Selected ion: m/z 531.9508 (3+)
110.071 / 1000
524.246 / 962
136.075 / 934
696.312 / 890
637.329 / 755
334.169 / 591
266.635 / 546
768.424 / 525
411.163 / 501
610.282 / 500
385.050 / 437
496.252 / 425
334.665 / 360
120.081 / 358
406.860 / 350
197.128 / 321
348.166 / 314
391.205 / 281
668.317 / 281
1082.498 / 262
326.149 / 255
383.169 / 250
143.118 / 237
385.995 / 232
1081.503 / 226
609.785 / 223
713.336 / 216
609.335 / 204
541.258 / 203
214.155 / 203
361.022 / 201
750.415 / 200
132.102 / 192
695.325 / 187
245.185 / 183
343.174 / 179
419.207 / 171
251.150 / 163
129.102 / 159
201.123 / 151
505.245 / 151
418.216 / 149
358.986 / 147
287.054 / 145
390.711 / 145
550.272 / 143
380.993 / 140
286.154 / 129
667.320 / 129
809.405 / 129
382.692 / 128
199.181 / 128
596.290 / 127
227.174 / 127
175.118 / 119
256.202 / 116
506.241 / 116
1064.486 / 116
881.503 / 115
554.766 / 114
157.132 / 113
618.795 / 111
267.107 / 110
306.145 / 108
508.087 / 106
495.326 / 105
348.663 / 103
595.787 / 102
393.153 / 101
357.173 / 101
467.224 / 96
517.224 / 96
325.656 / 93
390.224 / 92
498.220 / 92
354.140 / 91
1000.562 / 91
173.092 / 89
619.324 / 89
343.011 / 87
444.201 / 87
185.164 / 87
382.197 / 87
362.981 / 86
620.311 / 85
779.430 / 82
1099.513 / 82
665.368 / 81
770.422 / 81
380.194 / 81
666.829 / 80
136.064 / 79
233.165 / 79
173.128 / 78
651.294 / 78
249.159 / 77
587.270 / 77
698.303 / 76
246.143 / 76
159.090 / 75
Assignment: QLGHNYIGSEHLLL, very high
Mods: none; Calculated monoisotopic mass: 1592.8311 Da; Mass error: -0.3 ppm; Share of listed intensity explained: 42%; Backbone bonds with an ion: 7 of 13; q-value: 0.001; Neutral mass: 1592.831 Da; Cleavage: one end was not made by the enzyme; Residues whose order the peaks leave open: Q1-N5, G8-E10
What each peak is:
ion	m/z
immonium H	110.071
immonium Y	136.075
b6-NH3	696.312
b5-H2O^2+	266.635
y7	768.424
int. GSEH	411.163
b11-NH3^2+	610.282
b6-H2O^2+	348.166
b10-NH3	1082.498
b10-H2O	1081.503
b11-H2O^2+	609.785
b6	713.336
b10-H2O^2+	541.258
a2	214.155
y7-H2O	750.415
y1	132.102
b6-H2O	695.325
y2	245.185
b4-NH3	419.207
b4-H2O	418.216
b5	550.272
y2-H2O	227.174
y8	881.503
b11^2+	618.795
y4	495.326
b6^2+	357.173
int. SEHL	467.224
int. SEH	354.140
b10	1099.513
int. EHL	380.194

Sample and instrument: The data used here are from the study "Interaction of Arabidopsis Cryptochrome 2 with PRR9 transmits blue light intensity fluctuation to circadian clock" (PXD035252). Origin (species): Arabidopsis thaliana. Experimental condition: genotype: PRR9:PRR9-GFP transgenic; material: seedlings; treatment: blue light 40 µmol m-2 s-1; time: 5 h blue light from ZT0 (ZT5); medium: MS medium with 3% sucrose; extract: GFP-Trap immunoprecipitation of PRR9-GFP, on-bead trypsin digest. The digest was prepared with trypsin. These are HCD spectra acquired on Orbitrap Fusion Lumos.